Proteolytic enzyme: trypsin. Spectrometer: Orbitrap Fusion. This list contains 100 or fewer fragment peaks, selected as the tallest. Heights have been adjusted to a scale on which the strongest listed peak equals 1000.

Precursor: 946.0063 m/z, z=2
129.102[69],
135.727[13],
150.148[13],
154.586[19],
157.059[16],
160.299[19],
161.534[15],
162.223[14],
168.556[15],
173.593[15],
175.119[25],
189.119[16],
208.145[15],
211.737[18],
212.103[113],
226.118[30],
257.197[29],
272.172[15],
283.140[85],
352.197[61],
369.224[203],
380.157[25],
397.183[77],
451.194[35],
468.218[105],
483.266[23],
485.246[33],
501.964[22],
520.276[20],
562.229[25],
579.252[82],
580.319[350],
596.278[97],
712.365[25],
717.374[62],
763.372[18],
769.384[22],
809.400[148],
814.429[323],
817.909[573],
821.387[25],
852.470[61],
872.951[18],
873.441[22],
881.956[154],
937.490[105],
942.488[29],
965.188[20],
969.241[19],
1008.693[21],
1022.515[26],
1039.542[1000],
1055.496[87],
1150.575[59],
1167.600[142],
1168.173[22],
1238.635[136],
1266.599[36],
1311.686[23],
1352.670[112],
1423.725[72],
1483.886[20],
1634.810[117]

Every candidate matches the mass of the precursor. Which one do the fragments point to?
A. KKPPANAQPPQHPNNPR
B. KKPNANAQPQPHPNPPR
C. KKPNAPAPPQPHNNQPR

The answer is B, KKPNANAQPQPHPNPPR.

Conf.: 99%
Fragment ions:
175.119 → y1+
212.103 → internal PN
226.118 → internal QP
257.197 → b2+
272.172 → y2+
283.140 → internal PNA
352.197 → y3-NH3+
369.224 → y3+
397.183 → internal PNAN
468.218 → internal PNANA
483.266 → y4+
520.276 → y9++
580.319 → y5+
596.278 → internal PNANAQ
712.365 → y13++
717.374 → y6+
769.384 → y14++
809.400 → y15-NH3++
814.429 → y7+
817.909 → y15++
852.470 → b8+
873.441 → y16-NH3++
881.956 → y16++
937.490 → prec-NH3++
942.488 → y8+
1022.515 → y9-NH3+
1039.542 → y9+
1150.575 → y10-NH3+
1167.600 → y10+
1238.635 → y11+
1311.686 → b12+
1352.670 → y12+
1423.725 → y13+
1634.810 → y15+